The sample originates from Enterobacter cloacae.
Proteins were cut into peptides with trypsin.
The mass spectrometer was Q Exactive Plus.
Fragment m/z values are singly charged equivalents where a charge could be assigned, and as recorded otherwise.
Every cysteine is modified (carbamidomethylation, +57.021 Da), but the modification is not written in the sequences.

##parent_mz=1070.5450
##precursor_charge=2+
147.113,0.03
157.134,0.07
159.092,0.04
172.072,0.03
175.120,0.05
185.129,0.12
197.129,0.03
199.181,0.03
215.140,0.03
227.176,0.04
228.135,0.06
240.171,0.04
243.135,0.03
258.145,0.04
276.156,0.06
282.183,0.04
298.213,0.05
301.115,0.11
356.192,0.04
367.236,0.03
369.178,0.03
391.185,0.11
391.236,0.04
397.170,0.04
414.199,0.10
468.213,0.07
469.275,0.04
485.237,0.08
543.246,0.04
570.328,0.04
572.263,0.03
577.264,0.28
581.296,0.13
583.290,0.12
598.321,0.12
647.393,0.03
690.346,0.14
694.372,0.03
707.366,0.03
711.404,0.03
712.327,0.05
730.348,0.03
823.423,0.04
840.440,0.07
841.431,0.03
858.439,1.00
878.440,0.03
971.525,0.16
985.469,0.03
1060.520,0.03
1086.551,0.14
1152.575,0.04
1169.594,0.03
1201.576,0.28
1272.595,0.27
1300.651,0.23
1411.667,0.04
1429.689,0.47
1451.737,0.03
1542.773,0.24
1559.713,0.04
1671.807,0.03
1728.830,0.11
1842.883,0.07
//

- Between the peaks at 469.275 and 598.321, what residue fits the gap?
  The gap is 129.046, which matches glutamate (E), residue mass 129.043.

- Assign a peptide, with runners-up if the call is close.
  1. ALINGEIEVDDIPALWDEK | firm, 99%

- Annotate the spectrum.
  y1+ 147.113
a2+ 157.134
imm W 159.092
NG internal 172.072
b2+ 185.129
LI-CO internal 199.181
EI-CO internal 215.140
LI internal 227.176
IN internal 228.135
EI internal 243.135
y2-H2O+ 258.145
y2+ 276.156
IPA internal 282.183
b3+ 298.213
NGE internal 301.115
y3+ 391.185
INGE internal 414.199
b5+ 469.275
a6+ 570.328
y4+ 577.264
b6-NH3+ 581.296
PALWD internal 583.290
b6+ 598.321
y5+ 690.346
b7+ 711.404
PALWDE internal 712.327
b8-NH3+ 823.423
y7+ 858.439
y8+ 971.525
y9+ 1086.551
y10+ 1201.576
y11+ 1300.651
y12-H2O+ 1411.667
y12+ 1429.689
y13+ 1542.773
y14+ 1671.807
y15+ 1728.830
y16+ 1842.883

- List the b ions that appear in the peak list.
  b2, b3, b5, b6 and b7.

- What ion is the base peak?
  The ion at m/z 858.439 is y7+, corresponding to the last 7 residues (PALWDEK), charge 1+.

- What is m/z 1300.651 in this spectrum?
  Ion: y11+. m/z: 1300.651. Corresponds to the last 11 residues (VDDIPALWDEK), charge 1+.